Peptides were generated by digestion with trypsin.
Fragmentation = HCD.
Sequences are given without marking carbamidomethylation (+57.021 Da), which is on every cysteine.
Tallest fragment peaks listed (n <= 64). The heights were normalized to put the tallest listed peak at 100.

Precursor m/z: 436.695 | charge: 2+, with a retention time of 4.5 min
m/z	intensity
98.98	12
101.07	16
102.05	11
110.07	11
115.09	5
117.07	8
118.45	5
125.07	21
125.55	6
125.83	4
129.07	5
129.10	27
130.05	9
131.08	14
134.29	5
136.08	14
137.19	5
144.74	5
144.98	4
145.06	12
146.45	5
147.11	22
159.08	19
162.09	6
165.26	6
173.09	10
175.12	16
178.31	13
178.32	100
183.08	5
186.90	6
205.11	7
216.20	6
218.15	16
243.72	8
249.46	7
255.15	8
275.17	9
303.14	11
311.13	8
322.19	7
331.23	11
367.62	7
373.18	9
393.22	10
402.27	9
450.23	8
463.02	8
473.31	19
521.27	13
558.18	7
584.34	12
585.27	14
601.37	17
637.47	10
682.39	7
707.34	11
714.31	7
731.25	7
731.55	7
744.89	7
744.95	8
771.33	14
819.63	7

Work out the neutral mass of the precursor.
Applying (m/z − 1.00728) × 2 yields 871.375 Da.

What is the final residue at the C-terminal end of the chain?
Lysine, symbol K.

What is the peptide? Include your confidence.
TGEYM(ox)QK [high, 99%]

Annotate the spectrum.
y1 147.11, y2 275.17, y4 585.27, y5 714.31, y6 771.33, b2 159.08, y1-H2O 129.10, y4-CH4SO 521.27, y6-CH4SO 707.34, a2 131.08, imm Q 101.07, imm E 102.05, imm Y 136.08

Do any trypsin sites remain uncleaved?
Zero missed sites.